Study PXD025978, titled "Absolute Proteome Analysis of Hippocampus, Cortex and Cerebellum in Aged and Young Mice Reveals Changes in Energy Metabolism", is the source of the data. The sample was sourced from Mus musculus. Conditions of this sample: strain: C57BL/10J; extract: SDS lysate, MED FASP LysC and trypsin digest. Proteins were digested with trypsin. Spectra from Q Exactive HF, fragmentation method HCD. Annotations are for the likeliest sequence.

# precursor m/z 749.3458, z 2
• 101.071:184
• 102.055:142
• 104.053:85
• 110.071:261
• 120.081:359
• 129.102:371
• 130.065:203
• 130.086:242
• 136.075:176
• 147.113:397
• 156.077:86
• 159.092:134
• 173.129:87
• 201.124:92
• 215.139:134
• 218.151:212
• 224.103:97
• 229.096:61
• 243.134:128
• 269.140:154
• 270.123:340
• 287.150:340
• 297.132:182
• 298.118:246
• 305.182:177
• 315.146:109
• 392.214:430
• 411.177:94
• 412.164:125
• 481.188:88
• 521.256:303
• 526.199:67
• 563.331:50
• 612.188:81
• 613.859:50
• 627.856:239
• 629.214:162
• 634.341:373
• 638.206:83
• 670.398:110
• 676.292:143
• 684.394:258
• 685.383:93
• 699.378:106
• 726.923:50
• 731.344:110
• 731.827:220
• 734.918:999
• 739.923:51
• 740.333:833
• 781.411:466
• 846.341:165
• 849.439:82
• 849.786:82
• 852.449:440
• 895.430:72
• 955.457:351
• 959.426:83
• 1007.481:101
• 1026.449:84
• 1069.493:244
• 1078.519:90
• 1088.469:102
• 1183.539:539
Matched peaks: y1+ +K (147.113), y2+ +A (218.151), y3+ +S (305.182), y4+ +S (392.214), y5+ +E (521.256), y6+ +L (634.341), y7+ +F (781.411), y8+ +A (852.449), y9+ +C (955.457), y10+ +N (1069.493), y11+ +N (1183.539), b2+ +QW (315.146), y1-H2O+ (129.102), y1-NH3+ (130.086), y2-NH3+ (201.124), b2-H2O+ (297.132), b2-NH3+ (298.118), b3-H2O+ (411.177), b3-NH3+ (412.164), b4-NH3+ (526.199), b5-NH3+ (629.214), b7-H2O+ (846.341), b8-H2O+ (959.426), b9-H2O+ (1088.469), a1+ (101.071), a2+ (287.150), prec-H2O++ (740.333), int(LE-CO) (215.139), int(LE) (243.134), Imm-E (102.055), Imm-F (120.081), Imm-W (159.092)
Matches: {"QWNNCAFLESSAK": 0.99}
Modifications: none | Chemical formula: C65H96N18O21S | Theoretical neutral mass: 1496.6718 Da | Mass error: +3.5 ppm | Cleavages seen: 11 of 12 | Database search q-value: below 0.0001 | From protein: Ras-related protein Rap-1b (Rap1b, Q99JI6) | Position in protein: 137-149 | Measured neutral mass: 1496.677 Da | Residues whose order the peaks leave open: Q1-W2